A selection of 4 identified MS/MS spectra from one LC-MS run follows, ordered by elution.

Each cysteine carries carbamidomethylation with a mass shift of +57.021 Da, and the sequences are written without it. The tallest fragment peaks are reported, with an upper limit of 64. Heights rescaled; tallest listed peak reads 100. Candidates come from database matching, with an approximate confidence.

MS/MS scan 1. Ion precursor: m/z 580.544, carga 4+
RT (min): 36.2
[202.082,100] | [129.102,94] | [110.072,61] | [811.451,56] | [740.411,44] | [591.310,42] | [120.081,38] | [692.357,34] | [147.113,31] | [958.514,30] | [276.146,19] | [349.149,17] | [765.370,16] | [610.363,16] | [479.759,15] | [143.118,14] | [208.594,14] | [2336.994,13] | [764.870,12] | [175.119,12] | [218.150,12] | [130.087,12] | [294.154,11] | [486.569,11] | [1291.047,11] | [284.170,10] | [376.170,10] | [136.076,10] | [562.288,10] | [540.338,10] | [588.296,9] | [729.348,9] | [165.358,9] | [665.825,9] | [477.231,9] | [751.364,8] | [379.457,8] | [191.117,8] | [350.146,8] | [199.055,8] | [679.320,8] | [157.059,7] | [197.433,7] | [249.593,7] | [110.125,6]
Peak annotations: y1 at 147.113, y2 at 218.150, y6 at 591.310, y7 at 692.357, b3 at 294.154, b13++ at 729.348, b13+++ at 486.569, b14++ at 764.870, y1-NH3 at 130.087, b3-H2O at 276.146, a2 at 129.102, H immonium at 110.072, F immonium at 120.081, b14++ 13C at 765.370
Best match: GVHSGKMDENRFVAVTSTNAAK (fairly confident)
Mods: none; Taxon: Homo sapiens; Order not fixed by the main ion series: G1-H3, S4-V13, S17-A20

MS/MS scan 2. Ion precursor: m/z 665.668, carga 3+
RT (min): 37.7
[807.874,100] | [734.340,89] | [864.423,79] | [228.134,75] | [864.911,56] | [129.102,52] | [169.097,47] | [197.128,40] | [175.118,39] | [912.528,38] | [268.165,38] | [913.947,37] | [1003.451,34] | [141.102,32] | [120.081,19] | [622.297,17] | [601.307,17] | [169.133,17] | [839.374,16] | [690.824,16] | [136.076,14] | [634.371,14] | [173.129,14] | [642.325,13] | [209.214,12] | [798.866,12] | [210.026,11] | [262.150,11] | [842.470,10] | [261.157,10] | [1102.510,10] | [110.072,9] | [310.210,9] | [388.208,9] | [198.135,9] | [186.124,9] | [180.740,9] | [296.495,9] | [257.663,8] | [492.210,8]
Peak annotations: y1 at 175.118, y11++ at 622.297, y12++ at 690.824, y13++ at 734.340, y14++ at 807.874, y15++ at 864.423, y16++ at 913.947, b2 at 169.097, b3 at 268.165, y14-H2O++ at 798.866, a2 at 141.102, int PV-CO at 169.133, int PV at 197.128, int IF at 261.157, int PVI at 310.210, H immonium at 110.072, F immonium at 120.081, Y immonium at 136.076
Best match: APVIFSHSSAYSVCASRR (fairly confident)
Mods: only the fixed ones; Taxon: Homo sapiens; Order not fixed by the main ion series: A1-P2, S8-R17

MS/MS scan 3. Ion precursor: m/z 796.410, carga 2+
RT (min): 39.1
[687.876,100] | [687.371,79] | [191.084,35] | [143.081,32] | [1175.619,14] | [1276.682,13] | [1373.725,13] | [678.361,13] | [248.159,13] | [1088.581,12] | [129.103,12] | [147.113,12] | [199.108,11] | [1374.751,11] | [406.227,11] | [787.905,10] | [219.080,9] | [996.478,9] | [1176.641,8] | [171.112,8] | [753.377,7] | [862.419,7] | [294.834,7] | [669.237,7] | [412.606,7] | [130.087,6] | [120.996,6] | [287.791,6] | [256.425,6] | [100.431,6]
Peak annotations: y1 at 147.113, y2 at 248.159, y4 at 406.227, y12 at 1175.619, y13 at 1276.682, y14 at 1373.725, y14++ at 687.371, b2 at 219.080, y1-H2O at 129.103, y1-NH3 at 130.087, y14-H2O++ at 678.361, a2 at 191.084, p-NH3++ at 787.905, int VA at 171.112, int PT at 199.108, y14++ 13C at 687.876
Best match: SMPTSGALDRVASATK (fairly confident)
Mods: none; Taxon: Homo sapiens; Order not fixed by the main ion series: S1-M2, S5-A12, S13-A14

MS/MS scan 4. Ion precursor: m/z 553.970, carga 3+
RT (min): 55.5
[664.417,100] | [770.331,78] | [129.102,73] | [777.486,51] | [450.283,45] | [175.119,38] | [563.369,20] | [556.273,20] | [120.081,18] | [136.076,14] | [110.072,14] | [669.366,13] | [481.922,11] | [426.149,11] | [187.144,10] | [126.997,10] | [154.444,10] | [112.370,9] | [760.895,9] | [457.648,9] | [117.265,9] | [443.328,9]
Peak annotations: y1 at 175.119, y3 at 450.283, y4 at 563.369, y5 at 664.417, b7 at 770.331, int PSKQD at 556.273, F immonium at 120.081
Best match: [Acetyl]-GDPSKQDILTIFKR (fairly confident)
Mods: acetylation on the N-terminus; Taxon: Homo sapiens; Order not fixed by the main ion series: G1-D7, F12-K13

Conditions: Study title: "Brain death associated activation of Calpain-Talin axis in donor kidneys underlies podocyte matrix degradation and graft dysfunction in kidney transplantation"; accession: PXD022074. Source species: Homo sapiens. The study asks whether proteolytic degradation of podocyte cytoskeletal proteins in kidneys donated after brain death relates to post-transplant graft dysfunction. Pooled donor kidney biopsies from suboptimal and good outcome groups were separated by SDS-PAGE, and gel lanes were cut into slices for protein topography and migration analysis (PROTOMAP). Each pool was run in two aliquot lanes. Conditions of this sample: run type: fraction series; material: kidney cortex biopsy, pooled; fraction: gel slice 12. The digest was prepared with trypsin. Mass spectrometer used: Q Exactive HF.